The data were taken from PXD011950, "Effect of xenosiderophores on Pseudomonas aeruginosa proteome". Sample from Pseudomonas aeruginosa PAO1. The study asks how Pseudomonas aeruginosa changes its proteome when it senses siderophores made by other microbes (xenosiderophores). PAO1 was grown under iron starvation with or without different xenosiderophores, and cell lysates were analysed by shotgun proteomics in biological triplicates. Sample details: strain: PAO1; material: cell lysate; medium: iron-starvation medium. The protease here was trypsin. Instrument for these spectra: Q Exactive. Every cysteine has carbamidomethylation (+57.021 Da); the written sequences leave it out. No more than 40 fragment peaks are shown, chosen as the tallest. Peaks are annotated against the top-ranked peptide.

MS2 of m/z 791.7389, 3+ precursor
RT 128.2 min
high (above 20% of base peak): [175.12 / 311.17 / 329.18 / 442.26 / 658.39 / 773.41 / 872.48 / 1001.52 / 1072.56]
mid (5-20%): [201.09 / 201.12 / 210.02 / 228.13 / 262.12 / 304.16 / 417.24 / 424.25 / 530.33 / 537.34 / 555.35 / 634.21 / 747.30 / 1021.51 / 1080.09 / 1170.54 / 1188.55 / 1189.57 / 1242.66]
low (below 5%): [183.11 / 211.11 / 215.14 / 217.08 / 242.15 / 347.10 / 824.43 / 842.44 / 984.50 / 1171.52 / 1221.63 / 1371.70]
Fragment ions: 175.12 -> y1 +R, 304.16 -> y2 +E, 417.24 -> y3 +I, 530.33 -> y4 +L, 658.39 -> y6 +GA, 773.41 -> y7 +D, 872.48 -> y8 +V, 1001.52 -> y9 +E, 1072.56 -> y10 +A, 1242.66 -> y12 +GL, 1371.70 -> y13 +E, 228.13 -> b2 +LN, 329.18 -> b3 +T, 442.26 -> b4 +I, 555.35 -> b5 +I, 1188.55 -> b11, 984.50 -> y9-17, 211.11 -> b2-17, 311.17 -> b3-18, 424.25 -> b4-18, 537.34 -> b5-18, 1170.54 -> b11-18, 1171.52 -> b11-17, 183.11 -> IS-18 internal, 201.09 -> EA internal, 201.12 -> IS internal, 215.14 -> TI internal, 217.08 -> SE internal, 242.15 -> GLA internal, 347.10 -> CEG internal
Assignment: LNTIISEACEGLAEVDGALIER [high]
Modified residues: only the fixed ones
Formula: C100H169N27O37S
Calculated monoisotopic mass: 2372.1893 Da
Explained intensity: 91%
Bonds covered: 16 of 21
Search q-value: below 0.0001
From protein: Ribonucleoside-diphosphate reductase (nrdA, Q9I4I1)
Protein positions: 165-186
Precursor neutral mass: 2372.195 Da
Order taken from the database: L1-N2, S6-C9, G17-A18